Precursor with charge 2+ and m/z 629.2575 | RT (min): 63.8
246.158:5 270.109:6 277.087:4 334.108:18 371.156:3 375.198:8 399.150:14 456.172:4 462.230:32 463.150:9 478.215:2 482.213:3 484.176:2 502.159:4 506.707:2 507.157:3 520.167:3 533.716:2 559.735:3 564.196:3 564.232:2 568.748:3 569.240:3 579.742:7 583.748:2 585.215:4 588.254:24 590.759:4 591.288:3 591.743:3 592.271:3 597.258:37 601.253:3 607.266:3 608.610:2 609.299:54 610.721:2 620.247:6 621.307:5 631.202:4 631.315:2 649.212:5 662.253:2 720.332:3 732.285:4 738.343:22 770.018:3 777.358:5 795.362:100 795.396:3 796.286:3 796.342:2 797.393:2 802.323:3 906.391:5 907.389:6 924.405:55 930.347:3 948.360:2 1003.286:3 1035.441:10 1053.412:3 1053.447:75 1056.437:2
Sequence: GM[Oxidation]EEGEFSEAR (secure)
Mods: oxidation on M2
Molecular formula: C50H76N14O22S
Monoisotopic mass: 1256.4979 Da
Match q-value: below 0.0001
Neutral mass: 1256.500 Da
Residues the ladder does not order: G1-M2, A10-R11
Assigned peaks: 246.158 [y2]; 270.109 [b3-CH4SO]; 277.087 [int. M[Oxidation]E]; 334.108 [b3]; 375.198 [y3]; 399.150 [b4-CH4SO]; 456.172 [b5-CH4SO]; 462.230 [y4]; 463.150 [b4]; 502.159 [b5-H2O]; 520.167 [b5]; 585.215 [b6-CH4SO]; 591.288 [y5-H2O]; 591.743 [y10-H2O 2+]; 592.271 [y5-NH3]; 597.258 [parent-CH4SO 2+]; 609.299 [y5]; 620.247 [parent-H2O 2+]; 631.202 [b6-H2O]; 649.212 [b6]; 720.332 [y6-H2O]; 732.285 [b7-CH4SO]; 738.343 [y6]; 777.358 [y7-H2O]; 795.362 [y7]; 796.286 [b7]; 906.391 [y8-H2O]; 924.405 [y8]; 948.360 [b9-CH4SO]; 1035.441 [y9-H2O]; 1053.447 [y9]

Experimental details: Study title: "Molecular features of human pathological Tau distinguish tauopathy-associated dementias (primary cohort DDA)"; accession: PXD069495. Sample organism: Homo sapiens. Recorded for this sample: material: cerebral cortex; clinical group: chronic traumatic encephalopathy; extract: sarkosyl-insoluble fraction. Protease for the digest: trypsin. Instrument of acquisition: timsTOF Pro.